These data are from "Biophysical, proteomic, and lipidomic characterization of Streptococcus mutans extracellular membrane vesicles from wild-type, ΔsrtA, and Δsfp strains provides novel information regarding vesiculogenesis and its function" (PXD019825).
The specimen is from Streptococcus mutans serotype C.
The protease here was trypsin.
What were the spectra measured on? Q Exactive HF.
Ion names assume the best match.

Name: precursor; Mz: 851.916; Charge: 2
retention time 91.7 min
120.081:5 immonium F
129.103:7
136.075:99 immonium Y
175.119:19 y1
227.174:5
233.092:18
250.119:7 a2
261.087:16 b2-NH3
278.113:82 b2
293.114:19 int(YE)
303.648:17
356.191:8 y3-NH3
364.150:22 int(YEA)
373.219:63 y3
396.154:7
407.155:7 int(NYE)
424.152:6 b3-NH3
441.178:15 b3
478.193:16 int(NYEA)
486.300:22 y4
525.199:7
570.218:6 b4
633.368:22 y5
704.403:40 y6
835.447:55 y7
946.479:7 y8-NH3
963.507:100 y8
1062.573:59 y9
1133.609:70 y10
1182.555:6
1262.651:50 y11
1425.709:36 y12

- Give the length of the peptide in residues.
  Peptide length = 14 residues.

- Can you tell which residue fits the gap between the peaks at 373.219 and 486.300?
  The residue matching the gap of 113.081 is leucine or isoleucine (L/I), residue mass 113.084.

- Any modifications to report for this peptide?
  Modifications to report: none.

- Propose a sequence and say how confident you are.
  YNYEAVQMAFLPTR (very high)

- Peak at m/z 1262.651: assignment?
  m/z 1262.651 is labelled y11, which refers to the last 11 residues (EAVQMAFLPTR), charge 1+.

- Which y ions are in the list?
  y1, y3, y4, y5, y6, y7, y8, y9, y10, y11 and y12.